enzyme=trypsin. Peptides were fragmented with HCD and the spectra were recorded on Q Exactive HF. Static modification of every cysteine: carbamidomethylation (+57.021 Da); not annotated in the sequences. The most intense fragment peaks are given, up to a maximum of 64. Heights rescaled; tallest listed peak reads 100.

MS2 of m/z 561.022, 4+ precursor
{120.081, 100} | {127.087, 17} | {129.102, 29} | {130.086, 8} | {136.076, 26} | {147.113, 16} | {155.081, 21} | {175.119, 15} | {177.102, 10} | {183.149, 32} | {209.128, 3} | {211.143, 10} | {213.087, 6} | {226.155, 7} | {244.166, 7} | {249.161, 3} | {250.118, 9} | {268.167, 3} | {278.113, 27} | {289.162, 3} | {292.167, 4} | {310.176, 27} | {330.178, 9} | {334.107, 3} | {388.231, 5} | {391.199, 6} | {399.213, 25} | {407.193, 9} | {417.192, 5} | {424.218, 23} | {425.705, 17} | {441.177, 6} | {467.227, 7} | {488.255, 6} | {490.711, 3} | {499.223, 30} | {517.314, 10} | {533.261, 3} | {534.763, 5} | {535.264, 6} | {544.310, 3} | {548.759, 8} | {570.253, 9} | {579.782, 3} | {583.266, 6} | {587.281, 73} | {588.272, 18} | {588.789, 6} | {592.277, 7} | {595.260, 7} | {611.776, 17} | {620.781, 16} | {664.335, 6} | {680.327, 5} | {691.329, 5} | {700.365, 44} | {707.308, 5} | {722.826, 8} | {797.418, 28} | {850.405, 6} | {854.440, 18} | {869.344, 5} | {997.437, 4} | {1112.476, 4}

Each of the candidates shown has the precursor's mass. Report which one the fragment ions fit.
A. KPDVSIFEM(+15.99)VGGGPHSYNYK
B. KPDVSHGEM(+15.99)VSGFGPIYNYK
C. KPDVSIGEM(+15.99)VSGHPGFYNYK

Option B. Matches (b and y ions) = 5 for A, 18 for B and 5 for C.

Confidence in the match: secure, 99%
Annotated peaks: F immonium 120.081; int GP-CO 127.087; y_1-H2O 129.102; y_1-NH3 130.086; Y immonium 136.076; y_1 147.113; int GP 155.081; int PI-CO 183.149; b_2-NH3 209.128; int PI 211.143; int PD 213.087; b_2 226.155; int YN-CO 250.118; int GPI 268.167; int YN 278.113; y_2-H2O 292.167; y_2 310.176; int GEM(+15.99) 334.107; int IYN 391.199; y_6^2+ 399.213; y_3-NH3 407.193; b_8-NH3^2+ 417.192; y_3 424.218; b_8^2+ 425.705; int YNY 441.177; b_9-NH3^2+ 490.711; b_9^2+ 499.223; b_10^2+ 548.759; y_4-NH3 570.253; b_11-H2O^2+ 583.266; y_4 587.281; b_11^2+ 592.277; b_12-H2O^2+ 611.776; b_12^2+ 620.781; b_6 664.335; y_5 700.365; b_14^2+ 722.826; y_6 797.418; b_8 850.405; y_7 854.440; b_9 997.437